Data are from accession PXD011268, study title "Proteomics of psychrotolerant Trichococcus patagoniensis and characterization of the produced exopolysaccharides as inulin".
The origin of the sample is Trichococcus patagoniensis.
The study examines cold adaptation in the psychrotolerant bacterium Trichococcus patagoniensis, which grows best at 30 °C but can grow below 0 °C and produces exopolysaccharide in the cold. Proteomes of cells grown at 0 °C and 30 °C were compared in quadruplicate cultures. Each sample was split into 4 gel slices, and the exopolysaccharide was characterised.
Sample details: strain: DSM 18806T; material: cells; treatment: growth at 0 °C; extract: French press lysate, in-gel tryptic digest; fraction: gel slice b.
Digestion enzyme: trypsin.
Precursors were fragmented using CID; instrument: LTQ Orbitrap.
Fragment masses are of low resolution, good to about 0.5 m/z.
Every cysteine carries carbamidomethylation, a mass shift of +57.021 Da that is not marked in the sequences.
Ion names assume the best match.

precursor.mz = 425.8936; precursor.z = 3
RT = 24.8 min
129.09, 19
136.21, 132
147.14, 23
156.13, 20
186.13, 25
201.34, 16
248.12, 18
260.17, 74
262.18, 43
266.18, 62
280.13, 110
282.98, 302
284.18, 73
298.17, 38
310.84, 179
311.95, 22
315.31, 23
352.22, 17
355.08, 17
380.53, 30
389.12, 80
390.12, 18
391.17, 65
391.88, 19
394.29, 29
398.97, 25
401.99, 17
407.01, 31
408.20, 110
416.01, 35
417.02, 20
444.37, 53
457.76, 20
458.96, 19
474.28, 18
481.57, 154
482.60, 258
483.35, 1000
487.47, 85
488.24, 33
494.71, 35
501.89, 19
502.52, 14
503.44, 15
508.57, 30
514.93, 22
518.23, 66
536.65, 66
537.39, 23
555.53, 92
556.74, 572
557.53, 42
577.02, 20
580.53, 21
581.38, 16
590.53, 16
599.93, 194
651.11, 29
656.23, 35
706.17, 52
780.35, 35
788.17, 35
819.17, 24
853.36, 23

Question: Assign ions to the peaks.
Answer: y1 at 147.14 | y2 at 260.17 | a2 at 282.98 | b2 at 310.84 | y3 at 389.12 | y3 13C at 390.12 | b7²⁺ at 444.37 | y8²⁺ at 483.35 | y9²⁺ at 556.74 | y6 at 780.35 | b6 at 788.17

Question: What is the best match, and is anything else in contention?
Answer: YFGKEYVEIK (confidence 0.99)

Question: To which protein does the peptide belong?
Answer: L-threonine dehydratase (ilvA, A0A2T5IKX1), residues 116 to 125.

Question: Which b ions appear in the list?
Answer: b2, b6 and b7.

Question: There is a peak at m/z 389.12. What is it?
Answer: The ion y3 accounts for m/z 389.12: the last 3 residues (EIK), charge 1+.